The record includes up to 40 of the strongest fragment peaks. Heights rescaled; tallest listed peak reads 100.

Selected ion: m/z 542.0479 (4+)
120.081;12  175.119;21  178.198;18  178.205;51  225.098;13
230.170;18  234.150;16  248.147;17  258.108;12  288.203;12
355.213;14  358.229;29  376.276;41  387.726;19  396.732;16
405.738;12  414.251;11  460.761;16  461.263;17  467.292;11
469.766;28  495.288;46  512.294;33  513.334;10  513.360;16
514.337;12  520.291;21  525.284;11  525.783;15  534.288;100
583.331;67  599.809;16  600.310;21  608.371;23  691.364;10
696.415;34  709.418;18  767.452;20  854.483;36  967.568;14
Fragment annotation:
* 175.12 = y1
* 225.10 = internal-SH
* 230.17 = tag ion
* 248.15 = b3++
* 258.11 = internal-QE
* 288.20 = y2
* 355.21 = b5++
* 358.23 = b2
* 396.73 = b6-H2O++
* 405.74 = b6++
* 460.76 = b7-H2O++
* 461.26 = b7-H2O++ isotope
* 467.29 = a3
* 469.77 = b7++
* 495.29 = b3
* 512.29 = y4
* 525.28 = b8-H2O++
* 534.29 = b8++
* 583.33 = y5
* 599.81 = b9++
* 600.31 = b9++ isotope
* 608.37 = b4
* 696.42 = y6
* 709.42 = b5
* 767.45 = y7
* 854.48 = y8
* 967.57 = y9
Top hit: [TMT6plex]-GAHLTTQEMLSALASHIR
Conf.: 99%
Modified residues: a TMT 6/10/11-plex tag on the N-terminus
Formula: C90[13C]4H158N27[15N]O28S
Calculated monoisotopic mass: 2164.1626 Da
Precursor error: -0.0 ppm
Bond coverage: 15 of 17
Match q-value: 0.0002
Species: Mus musculus
Measured neutral mass: 2164.162 Da

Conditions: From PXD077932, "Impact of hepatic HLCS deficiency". Sampled organism(s): Mus musculus. Sample details: run type: fraction series; material: liver; genotype: Hlcs floxed; time: 24 h fasted; tmt mix: eGFP-injected control and iCre-injected Hlcs liver knockout; fraction: 11. The digesting enzyme was trypsin. Peptides were fragmented with HCD and the spectra were recorded on Orbitrap Fusion Lumos.